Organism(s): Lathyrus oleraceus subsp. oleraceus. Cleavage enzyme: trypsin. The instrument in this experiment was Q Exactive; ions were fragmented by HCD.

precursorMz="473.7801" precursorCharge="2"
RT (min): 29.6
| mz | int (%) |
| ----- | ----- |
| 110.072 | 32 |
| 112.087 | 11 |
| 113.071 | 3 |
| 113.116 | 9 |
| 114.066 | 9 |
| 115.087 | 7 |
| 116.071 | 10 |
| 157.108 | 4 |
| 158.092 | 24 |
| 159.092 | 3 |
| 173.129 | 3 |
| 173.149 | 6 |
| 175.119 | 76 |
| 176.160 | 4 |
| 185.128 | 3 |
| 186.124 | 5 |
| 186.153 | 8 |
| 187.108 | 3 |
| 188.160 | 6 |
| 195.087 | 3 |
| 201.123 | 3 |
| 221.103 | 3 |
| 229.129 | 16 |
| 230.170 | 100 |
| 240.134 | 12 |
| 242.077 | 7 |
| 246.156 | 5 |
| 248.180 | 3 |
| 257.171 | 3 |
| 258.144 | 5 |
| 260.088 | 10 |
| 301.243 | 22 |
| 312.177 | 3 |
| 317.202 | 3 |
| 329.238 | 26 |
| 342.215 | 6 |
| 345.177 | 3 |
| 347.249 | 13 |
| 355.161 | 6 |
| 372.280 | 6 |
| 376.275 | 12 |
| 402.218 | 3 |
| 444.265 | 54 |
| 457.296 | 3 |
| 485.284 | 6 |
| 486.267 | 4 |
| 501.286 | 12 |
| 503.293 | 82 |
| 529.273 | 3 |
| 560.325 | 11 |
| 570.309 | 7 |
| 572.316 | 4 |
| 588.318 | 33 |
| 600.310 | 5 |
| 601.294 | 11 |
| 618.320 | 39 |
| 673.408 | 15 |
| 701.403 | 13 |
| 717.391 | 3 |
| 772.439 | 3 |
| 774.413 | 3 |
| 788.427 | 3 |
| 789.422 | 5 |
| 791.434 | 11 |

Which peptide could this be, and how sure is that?
(tmt)-VN(deam)GSLAR, 0.99

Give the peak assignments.
112.087 -> immonium R-NH3, 157.108 -> y1-H2O, 158.092 -> y1-NH3, 173.129 -> int(SL-CO), 175.119 -> y1, 185.128 -> int(LA), 201.123 -> int(SL), 229.129 -> y2-NH3, 230.170 -> intact tag, 240.134 -> int(GSL-H2O), 242.077 -> int(N(deam)GS-H2O), 246.156 -> y2, 258.144 -> int(GSL), 260.088 -> int(N(deam)GS), 301.243 -> a1, 329.238 -> b1, 342.215 -> y3-NH3, 444.265 -> b2, 485.284 -> y5-H2O, 486.267 -> y5-NH3, 501.286 -> b3, 503.293 -> y5, 560.325 -> a4, 570.309 -> b4-H2O, 588.318 -> b4, 600.310 -> y6-H2O, 601.294 -> y6-NH3, 618.320 -> y6, 673.408 -> a5, 701.403 -> b5, 772.439 -> b6

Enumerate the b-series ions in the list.
b1, b2, b3, b4, b5 and b6.

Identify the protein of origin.
Ribosomal protein S25B (KIW84_057220, A0A9D5AM80, Pisum sativum), residues 305 to 311; number of other genes with the same peptide: 2.